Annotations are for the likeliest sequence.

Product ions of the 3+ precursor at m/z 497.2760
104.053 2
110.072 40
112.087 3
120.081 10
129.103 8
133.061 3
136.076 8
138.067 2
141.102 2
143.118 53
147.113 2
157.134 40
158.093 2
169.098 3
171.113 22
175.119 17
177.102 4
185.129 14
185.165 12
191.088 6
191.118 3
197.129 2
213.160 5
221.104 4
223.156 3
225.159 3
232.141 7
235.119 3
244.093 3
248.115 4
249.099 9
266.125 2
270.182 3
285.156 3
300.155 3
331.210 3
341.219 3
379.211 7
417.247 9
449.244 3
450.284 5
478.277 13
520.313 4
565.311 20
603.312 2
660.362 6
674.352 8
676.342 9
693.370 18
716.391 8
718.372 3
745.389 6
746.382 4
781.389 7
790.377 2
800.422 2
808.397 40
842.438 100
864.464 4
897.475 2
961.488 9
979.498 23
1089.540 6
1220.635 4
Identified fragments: 110.072 is imm(H); 112.087 is imm(R-NH3); 141.102 is internal PA-CO; 143.118 is a2; 158.093 is y1-NH3; 169.098 is internal PA; 171.113 is b2; 175.119 is y1; 185.165 is internal VL-CO; 213.160 is internal VL; 235.119 is internal HP; 266.125 is internal QH; 270.182 is b3; 300.155 is internal ADL; 341.219 is internal VLQ; 379.211 is internal LQH; 417.247 is y3; 478.277 is internal VLQH; 603.312 is y5; 660.362 is y12²⁺; 674.352 is y6; 745.389 is y7; 842.438 is y8; 961.488 is y9-H2O; 979.498 is y9; 1089.540 is y10-H2O; 1220.635 is y11
Peptide candidates:
  AVVLQHPAAADLER - 0.99
PTMs: none
Molecular formula: C65H108N20O20
Theoretical neutral mass: 1488.8049 Da
Precursor error: +0.9 ppm
Explained intensity: 57%

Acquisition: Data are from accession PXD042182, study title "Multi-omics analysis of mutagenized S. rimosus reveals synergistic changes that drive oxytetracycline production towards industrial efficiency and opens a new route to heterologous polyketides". The biological material was derived from Streptomyces rimosus subsp. rimosus. Sample conditions: material: cells. Protease used: trypsin. Mass spectrometer used: Q Exactive HF. The software merged each recognised isotope cluster into one peak at charge 1.